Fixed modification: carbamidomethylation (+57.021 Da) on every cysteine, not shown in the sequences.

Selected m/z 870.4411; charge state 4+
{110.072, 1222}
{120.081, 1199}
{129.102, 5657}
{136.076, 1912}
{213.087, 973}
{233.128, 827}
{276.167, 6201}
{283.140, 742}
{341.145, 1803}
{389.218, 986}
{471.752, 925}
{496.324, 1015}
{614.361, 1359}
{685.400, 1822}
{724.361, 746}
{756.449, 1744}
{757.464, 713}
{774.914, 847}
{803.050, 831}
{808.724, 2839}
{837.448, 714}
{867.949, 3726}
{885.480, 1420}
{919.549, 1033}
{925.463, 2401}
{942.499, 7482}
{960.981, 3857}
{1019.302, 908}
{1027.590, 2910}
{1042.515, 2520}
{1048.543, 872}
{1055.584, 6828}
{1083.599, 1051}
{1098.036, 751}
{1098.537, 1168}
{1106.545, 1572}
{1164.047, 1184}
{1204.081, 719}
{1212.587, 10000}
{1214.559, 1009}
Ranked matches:
* TRSLGVAAEGLPDQYADGEAARVWQLYIGDTR | 99%
PTMs: none; Elemental formula: C152H236N44O50; Monoisotopic mass: 3477.7277 Da; Matched intensity: 77%; Backbone bonds with an ion: 15 of 31; Precursor neutral mass: 3477.735 Da
Identified fragments: 276.167 y2; 724.361 y6; 837.448 y7; 774.914 y13^2+; 867.949 y15^2+; 925.463 y16^2+; 960.981 y17^2+; 1042.515 y18^2+; 1106.545 y19^2+; 1164.047 y20^2+; 1212.587 y21^2+; 808.724 y21^3+; 614.361 b6; 685.400 b7; 885.480 b9; 942.499 b10; 471.752 b10^2+; 1055.584 b11; 1098.036 y19-NH3^2+; 1204.081 y21-NH3^2+; 1027.590 a11; 213.087 PD internal; 341.145 PDQ internal; 136.076 immonium Y; 1098.537 y19-NH3^2+ 13C

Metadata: Sampled organism(s): Homo sapiens. The sample was digested using trypsin. The fragments were produced by HCD.